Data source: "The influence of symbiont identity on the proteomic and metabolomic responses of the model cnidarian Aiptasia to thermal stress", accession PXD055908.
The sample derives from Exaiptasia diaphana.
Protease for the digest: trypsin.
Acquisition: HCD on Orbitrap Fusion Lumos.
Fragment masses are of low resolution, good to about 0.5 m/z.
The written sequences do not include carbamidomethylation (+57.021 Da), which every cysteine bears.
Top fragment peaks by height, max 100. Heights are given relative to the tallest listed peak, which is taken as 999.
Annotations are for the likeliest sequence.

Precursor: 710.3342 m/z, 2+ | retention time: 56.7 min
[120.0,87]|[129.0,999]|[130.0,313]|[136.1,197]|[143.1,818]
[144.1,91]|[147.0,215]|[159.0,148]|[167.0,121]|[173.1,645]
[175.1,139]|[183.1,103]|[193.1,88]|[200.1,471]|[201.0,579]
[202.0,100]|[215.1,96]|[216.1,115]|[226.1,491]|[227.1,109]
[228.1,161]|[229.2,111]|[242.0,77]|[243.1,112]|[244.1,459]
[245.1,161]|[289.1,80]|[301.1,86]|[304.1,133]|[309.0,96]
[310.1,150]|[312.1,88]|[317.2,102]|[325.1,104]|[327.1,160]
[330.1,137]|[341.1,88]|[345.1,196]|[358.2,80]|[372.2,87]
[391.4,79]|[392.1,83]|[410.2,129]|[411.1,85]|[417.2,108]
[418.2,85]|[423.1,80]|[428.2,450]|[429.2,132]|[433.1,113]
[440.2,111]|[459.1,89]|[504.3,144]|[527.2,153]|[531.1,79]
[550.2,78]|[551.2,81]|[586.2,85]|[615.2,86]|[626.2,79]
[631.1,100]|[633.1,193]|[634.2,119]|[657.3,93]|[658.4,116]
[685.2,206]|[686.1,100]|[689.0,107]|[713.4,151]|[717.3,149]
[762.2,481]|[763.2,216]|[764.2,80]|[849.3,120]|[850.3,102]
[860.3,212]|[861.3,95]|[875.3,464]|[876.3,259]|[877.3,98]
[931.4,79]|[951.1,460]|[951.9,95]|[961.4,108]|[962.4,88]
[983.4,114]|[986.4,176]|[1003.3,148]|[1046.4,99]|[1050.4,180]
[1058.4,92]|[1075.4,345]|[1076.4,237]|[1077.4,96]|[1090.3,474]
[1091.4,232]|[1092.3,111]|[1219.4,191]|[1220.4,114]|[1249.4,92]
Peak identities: {"y1 +R": 175.1, "y2 +E": 304.1, "y3 +E": 433.1, "y4 +A": 504.3, "y5 +E": 633.1, "y6 +E": 762.2, "y7 +L": 875.3, "y8 +Q": 1003.3, "y9 +S": 1090.3, "y10 +E": 1219.4, "b2 +SL": 201.0, "b3 +E": 330.1, "b4 +S": 417.2, "y5-H2O": 615.2, "b2-H2O": 183.1, "b3-H2O": 312.1, "a2": 173.1, "y6 iso1": 763.2, "y7 iso1": 876.3, "y9 iso1": 1091.4, "y10 iso1": 1220.4}
Ranked matches:
* SLESQLEEAEER	0.99
Calculated mass: 1418.6525 Da | Matched intensity: 28% | Bond coverage: 10 of 11 | Source protein: Tropomyosin (A0A913Y901) | Protein positions: 185-196 | Organism: Exaiptasia diaphana | Measured neutral mass: 1418.654 Da | Order not shown by the fragments: S1-L2